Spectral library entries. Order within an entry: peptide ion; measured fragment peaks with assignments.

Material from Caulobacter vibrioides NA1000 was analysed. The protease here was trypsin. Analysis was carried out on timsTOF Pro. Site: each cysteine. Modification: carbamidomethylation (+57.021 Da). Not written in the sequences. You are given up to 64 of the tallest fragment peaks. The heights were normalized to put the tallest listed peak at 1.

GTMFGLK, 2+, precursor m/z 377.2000
* 208.095 -> 0.087;
* 217.060 -> 0.113;
* 224.135 -> 0.053 = y4-NH3++;
* 237.130 -> 0.154;
* 240.031 -> 0.043;
* 244.109 -> 0.096;
* 251.121 -> 0.045;
* 254.204 -> 0.023;
* 255.111 -> 0.079;
* 260.193 -> 0.096 = y2;
* 261.187 -> 0.067;
* 272.106 -> 0.211 = b3-H2O;
* 279.115 -> 0.339;
* 288.132 -> 0.099;
* 294.935 -> 0.023;
* 296.133 -> 0.093;
* 301.190 -> 0.073;
* 311.168 -> 0.081;
* 317.216 -> 0.603 = y3;
* 318.165 -> 0.147;
* 319.107 -> 0.054;
* 326.178 -> 0.112;
* 336.136 -> 0.349 = int. MFG;
* 337.178 -> 0.121;
* 355.194 -> 0.064;
* 357.220 -> 0.076;
* 379.169 -> 0.079;
* 386.217 -> 0.129;
* 400.202 -> 0.087;
* 411.281 -> 0.085;
* 414.218 -> 0.121;
* 421.228 -> 0.121;
* 433.221 -> 0.079;
* 437.192 -> 0.090 = b4;
* 442.263 -> 0.079;
* 450.221 -> 0.025;
* 450.271 -> 0.054;
* 462.235 -> 0.025;
* 464.288 -> 1.000 = y4;
* 476.196 -> 0.025 = b5-H2O;
* 487.294 -> 0.051;
* 517.335 -> 0.059;
* 528.328 -> 0.047;
* 541.341 -> 0.143;
* 541.369 -> 0.059;
* 550.271 -> 0.033;
* 552.304 -> 0.022;
* 560.297 -> 0.065;
* 569.337 -> 0.090;
* 595.268 -> 0.075;
* 595.326 -> 0.691 = y5;
* 597.305 -> 0.107;
* 597.331 -> 0.224;
* 597.615 -> 0.025;
* 607.325 -> 0.051;
* 611.327 -> 0.089;
* 623.352 -> 0.085;
* 626.364 -> 0.043;
* 634.332 -> 0.043;
* 643.392 -> 0.272;
* 674.275 -> 0.047;
* 690.366 -> 0.048
Estimated confidence: fairly confident

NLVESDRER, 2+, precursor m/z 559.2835
* 460.262 -> 0.029 = y3;
* 507.253 -> 0.012;
* 541.768 -> 0.013;
* 542.261 -> 0.011;
* 550.281 -> 0.014 = p-H2O++;
* 550.770 -> 0.046 = p-NH3++;
* 645.293 -> 0.027 = y5-NH3;
* 662.321 -> 0.019 = y5;
* 774.338 -> 0.048 = y6-NH3;
* 791.364 -> 0.011 = y6;
* 830.404 -> 0.013;
* 848.410 -> 0.010;
* 873.406 -> 0.033 = y7-NH3;
* 890.433 -> 0.032 = y7;
* 943.448 -> 0.017 = b8;
* 961.460 -> 0.013;
* 1003.517 -> 0.020 = y8;
* 1013.500 -> 0.024;
* 1100.541 -> 0.033;
* 1117.561 -> 1.000 = p
Estimated confidence: confident

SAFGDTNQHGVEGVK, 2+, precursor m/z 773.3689
* 303.202 -> 0.035 = y3;
* 320.124 -> 0.022 = int. FGD;
* 432.246 -> 0.060 = y4;
* 478.193 -> 0.015 = b5;
* 531.311 -> 0.015 = y5;
* 579.237 -> 0.011 = b6;
* 588.335 -> 0.084 = y6;
* 592.287 -> 0.018 = y11++;
* 651.283 -> 0.011;
* 663.280 -> 0.014;
* 685.320 -> 0.028 = y13-H2O++;
* 725.394 -> 0.069 = y7;
* 821.339 -> 0.012 = b8;
* 835.433 -> 0.014 = y8-H2O;
* 853.450 -> 0.023 = y8;
* 938.403 -> 0.011;
* 958.397 -> 0.034 = b9;
* 967.493 -> 0.035 = y9;
* 1068.545 -> 0.083 = y10;
* 1085.455 -> 0.013;
* 1142.493 -> 0.016;
* 1183.569 -> 0.014 = y11;
* 1222.589 -> 0.012 = y12-H2O;
* 1240.594 -> 0.121 = y12;
* 1242.532 -> 0.023;
* 1369.633 -> 0.056 = y13-H2O;
* 1387.660 -> 0.198 = y13;
* 1398.631 -> 0.014;
* 1458.697 -> 0.022 = y14;
* 1511.693 -> 0.011;
* 1527.711 -> 0.110;
* 1531.712 -> 0.022;
* 1545.730 -> 1.000 = p
Estimated confidence: confident